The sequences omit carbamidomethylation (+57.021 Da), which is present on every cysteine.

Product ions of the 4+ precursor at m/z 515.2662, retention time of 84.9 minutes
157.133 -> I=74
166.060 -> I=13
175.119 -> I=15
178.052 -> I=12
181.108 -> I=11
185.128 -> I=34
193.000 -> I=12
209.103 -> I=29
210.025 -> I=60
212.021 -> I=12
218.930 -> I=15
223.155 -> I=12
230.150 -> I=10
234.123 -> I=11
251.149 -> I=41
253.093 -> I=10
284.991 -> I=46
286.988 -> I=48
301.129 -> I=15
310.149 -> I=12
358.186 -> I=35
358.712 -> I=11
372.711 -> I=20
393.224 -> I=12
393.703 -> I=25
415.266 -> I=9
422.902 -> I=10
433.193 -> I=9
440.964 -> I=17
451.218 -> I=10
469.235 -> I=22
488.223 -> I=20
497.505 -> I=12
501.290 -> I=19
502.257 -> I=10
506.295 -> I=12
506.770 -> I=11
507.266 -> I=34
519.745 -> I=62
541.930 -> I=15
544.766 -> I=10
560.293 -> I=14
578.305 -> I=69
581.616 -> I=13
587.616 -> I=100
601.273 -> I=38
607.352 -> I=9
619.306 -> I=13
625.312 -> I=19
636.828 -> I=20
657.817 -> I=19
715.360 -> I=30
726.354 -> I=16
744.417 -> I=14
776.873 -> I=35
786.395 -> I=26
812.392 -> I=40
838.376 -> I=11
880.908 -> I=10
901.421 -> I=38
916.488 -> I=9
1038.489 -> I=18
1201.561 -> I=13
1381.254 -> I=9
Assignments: 175.119 -> y1 +R, 393.224 -> y3 +FA, 507.266 -> y4 +N, 578.305 -> y5 +A, 715.360 -> y6 +H, 358.186 -> y6++, 786.395 -> y7 +A, 393.703 -> y7++, 901.421 -> y8 +D, 451.218 -> y8++, 1038.489 -> y9 +H, 519.745 -> y9++, 1201.561 -> y10 +Y, 601.273 -> y10++, 657.817 -> y11++ +L, 726.354 -> y12++ +H, 776.873 -> y13++ +T, 812.392 -> y14++ +A, 541.930 -> y14+++, 880.908 -> y15++ +H, 587.616 -> y15+++, 440.964 -> y15++++, 625.312 -> y16+++ +L, 469.235 -> y16++++, 497.505 -> y17++++ +L, 185.128 -> b2 +AL, 607.352 -> b6, 744.417 -> b7 +H, 372.711 -> b7++, 636.828 -> b11++, 157.133 -> a2, 181.108 -> int. HA-CO, 209.103 -> int. HA, 223.155 -> int. LH-CO, 251.149 -> int. LH, 253.093 -> int. HD, 301.129 -> int. YH, 310.149 -> int. HAT
Candidate sequences:
* ALLHATHLYHDAHANFAR, 99%
Elemental formula: C93H136N30O24
Matched intensity: 71%
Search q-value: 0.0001

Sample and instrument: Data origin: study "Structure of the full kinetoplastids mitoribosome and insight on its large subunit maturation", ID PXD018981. Species in the dataset: Leishmania tarentolae and Trypanosoma cruzi cruzi. Proteins were digested with trypsin. Spectra were acquired on Q Exactive.